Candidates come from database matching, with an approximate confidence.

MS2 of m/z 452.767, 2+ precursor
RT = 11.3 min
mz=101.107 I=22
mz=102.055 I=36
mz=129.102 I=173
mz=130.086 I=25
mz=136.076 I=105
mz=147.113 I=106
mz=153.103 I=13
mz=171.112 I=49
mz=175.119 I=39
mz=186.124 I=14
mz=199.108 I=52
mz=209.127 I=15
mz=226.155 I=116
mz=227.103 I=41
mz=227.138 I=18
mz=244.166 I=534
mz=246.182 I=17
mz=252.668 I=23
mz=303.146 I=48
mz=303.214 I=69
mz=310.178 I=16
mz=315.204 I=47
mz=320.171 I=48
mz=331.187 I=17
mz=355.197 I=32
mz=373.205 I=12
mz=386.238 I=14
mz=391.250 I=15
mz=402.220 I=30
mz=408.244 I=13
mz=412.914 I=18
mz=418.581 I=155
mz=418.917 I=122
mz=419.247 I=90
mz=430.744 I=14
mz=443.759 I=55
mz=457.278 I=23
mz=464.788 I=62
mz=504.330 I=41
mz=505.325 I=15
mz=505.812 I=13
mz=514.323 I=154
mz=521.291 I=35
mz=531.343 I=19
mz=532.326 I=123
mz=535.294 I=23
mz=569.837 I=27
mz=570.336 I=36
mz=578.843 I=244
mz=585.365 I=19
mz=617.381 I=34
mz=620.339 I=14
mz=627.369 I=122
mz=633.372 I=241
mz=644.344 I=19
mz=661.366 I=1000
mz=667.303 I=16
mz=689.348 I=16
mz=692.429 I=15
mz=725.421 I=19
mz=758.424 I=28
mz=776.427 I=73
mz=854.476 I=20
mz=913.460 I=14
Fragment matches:
y1 +K 147.113
y2 +P 244.166
y3 +E 373.205
y5 +VI 585.365
b2 +YR 320.171
b4 +VI 532.326
b5 +E 661.366
b5++ 331.187
b6 +P 758.424
y1-H2O 129.102
y1-NH3 130.086
y2-H2O 226.155
y2-NH3 227.138
y3-H2O 355.197
b2-NH3 303.146
b5-NH3 644.344
a3 391.250
a4 504.330
a5 633.372
p-H2O++ 443.759
int. EP-CO 199.108
int. EP 227.103
imm. K 101.107
imm. E 102.055
imm. Y 136.076
Candidate: YRVIEPK
Posterior probability: 0.99
Elemental formula: C42H69N11O11 | Backbone bonds with an ion: 4 of 6 | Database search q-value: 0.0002 | Measured neutral mass: 903.519 Da
Apparently also in the isolation window: AHTVEEAYAAPAK, 3+, precursor 453.23. Ions: y3 315.204, y4 386.238, y5 457.278, y6 620.339, b6 667.303

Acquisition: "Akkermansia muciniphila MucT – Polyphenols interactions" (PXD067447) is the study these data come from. Biological source: Akkermansia muciniphila ATCC BAA-835. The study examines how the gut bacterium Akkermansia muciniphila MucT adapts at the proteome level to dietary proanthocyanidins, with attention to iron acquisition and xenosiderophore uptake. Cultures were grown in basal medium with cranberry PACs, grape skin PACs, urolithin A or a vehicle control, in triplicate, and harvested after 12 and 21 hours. Digestion enzyme: trypsin. Spectra from Orbitrap Exploris 480, fragmentation method HCD.